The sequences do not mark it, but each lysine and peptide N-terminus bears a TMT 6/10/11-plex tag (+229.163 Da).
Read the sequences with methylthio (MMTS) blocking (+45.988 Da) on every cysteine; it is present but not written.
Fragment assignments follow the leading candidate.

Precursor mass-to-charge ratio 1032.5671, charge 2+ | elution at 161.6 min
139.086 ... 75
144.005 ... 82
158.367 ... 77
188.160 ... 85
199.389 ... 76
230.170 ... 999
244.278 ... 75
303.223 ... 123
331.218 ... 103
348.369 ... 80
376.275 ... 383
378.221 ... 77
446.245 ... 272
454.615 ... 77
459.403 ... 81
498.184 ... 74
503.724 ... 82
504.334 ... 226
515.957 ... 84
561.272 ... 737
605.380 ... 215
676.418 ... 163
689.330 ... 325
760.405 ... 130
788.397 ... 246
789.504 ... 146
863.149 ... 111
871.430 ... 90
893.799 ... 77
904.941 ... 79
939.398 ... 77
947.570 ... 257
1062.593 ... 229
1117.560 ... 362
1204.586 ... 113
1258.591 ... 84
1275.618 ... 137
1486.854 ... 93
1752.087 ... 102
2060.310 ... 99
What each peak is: {"y1 +K": 376.275, "y2 +Q": 504.334, "y3 +T": 605.380, "y4 +A": 676.418, "y5 +L": 789.504, "y7 +SA": 947.570, "y8 +D": 1062.593, "b1 +T": 331.218, "b2 +D": 446.245, "b3 +D": 561.272, "b4 +Q": 689.330, "b5 +V": 788.397, "b8 +TID": 1117.560, "b9 +S": 1204.586, "b10 +A": 1275.618, "b6-H2O": 871.430, "b10-NH3": 1258.591, "a1": 303.223, "a5": 760.405, "cleaved tag": 230.170}
Top candidate: TDDQVTIDSALATQK
Conf.: 0.99
Modifications: only the fixed ones
Molecular formula: C82[13C]8H152N20[15N]2O32
Theoretical neutral mass: 2063.1152 Da
Error: +2.1 ppm
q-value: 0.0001
Organism: Oryctolagus cuniculus
Neutral mass: 2063.120 Da
Order not shown by the fragments: T6-I7

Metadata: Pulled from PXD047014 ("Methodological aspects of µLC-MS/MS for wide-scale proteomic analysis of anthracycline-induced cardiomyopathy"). Biological source: Oryctolagus cuniculus. Recorded for this sample: strain: New Zealand White; material: left ventricular myocardium; tmt channels: daunorubicin-treated and saline control, 3 animals each. Proteins were digested with trypsin. Fragmentation was carried out by HCD, with Q Exactive as the instrument.